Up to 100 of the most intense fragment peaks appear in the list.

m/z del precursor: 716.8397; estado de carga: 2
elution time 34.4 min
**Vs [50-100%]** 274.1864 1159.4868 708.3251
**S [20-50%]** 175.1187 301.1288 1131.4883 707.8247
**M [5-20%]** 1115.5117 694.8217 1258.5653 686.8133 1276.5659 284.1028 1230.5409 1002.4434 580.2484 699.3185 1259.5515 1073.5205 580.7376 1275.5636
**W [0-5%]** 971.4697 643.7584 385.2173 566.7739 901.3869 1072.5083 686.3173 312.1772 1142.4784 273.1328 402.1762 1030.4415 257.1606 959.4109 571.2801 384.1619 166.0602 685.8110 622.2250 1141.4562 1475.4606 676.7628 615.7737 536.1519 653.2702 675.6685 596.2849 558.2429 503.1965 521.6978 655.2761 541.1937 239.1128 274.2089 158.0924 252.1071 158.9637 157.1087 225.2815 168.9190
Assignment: no confident match
Precursor neutral mass: 1431.665 Da

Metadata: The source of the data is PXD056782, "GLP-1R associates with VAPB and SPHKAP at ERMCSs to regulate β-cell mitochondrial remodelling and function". The sample was taken from Rattus norvegicus. The peptides result from digestion with trypsin. Run on Q Exactive, fragmented with HCD.